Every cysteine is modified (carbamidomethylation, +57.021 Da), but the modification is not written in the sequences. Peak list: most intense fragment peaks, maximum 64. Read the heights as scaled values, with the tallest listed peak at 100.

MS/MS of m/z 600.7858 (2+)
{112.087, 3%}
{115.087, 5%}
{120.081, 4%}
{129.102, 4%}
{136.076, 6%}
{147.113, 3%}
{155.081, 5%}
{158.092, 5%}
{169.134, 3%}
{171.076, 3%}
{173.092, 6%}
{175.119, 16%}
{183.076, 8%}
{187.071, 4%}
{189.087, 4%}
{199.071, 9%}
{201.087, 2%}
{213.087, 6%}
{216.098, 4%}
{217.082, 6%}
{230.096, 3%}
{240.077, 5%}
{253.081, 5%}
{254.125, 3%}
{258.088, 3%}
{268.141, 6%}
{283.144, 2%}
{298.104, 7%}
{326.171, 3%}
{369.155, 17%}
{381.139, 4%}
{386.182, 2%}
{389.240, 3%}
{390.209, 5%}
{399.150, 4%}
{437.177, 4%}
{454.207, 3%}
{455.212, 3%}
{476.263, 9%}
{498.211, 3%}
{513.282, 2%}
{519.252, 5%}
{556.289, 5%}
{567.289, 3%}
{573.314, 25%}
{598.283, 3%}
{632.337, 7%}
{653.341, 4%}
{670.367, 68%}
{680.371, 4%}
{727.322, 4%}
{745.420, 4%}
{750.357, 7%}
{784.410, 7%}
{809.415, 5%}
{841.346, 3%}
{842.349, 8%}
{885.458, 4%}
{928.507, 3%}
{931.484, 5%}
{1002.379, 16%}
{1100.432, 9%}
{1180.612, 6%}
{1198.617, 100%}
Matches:
1) EADTNPPPGFR, 99%
Modifications: none; Elemental formula: C52H77N15O18; Monoisotopic mass: 1199.5571 Da; Precursor mass error: -0.0 ppm; Intensity explained: 35%; Backbone bonds with an ion: 7 of 10; Observed mass: 1199.557 Da; Residues the ladder does not order: E1-A2, P8-F10
Annotated peaks: [(175.119, "y1"), (476.263, "y4"), (573.314, "y5"), (670.367, "y6"), (784.410, "y7"), (885.458, "y8"), (201.087, "b2"), (158.092, "y1-NH3"), (556.289, "y5-NH3"), (653.341, "y6-NH3"), (183.076, "b2-H2O"), (298.104, "b3-H2O"), (399.150, "b4-H2O"), (173.092, "a2"), (112.087, "imm. R-NH3"), (120.081, "imm. F")]

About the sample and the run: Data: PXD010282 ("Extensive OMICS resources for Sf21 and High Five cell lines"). Organisms in this study: Spodoptera frugiperda and Trichoplusia ni. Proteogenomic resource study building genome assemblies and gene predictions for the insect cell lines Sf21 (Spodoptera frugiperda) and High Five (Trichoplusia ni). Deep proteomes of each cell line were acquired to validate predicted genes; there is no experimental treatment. The sample: strain: Sf21; material: cells; extract: tryptic peptides, high pH reversed-phase prefractionated; method: MaxQuant Andromeda peak list, HCD FTMS. Peptides were produced with trypsin as the protease. Charge deconvolution was applied to those fragments whose charge was readable.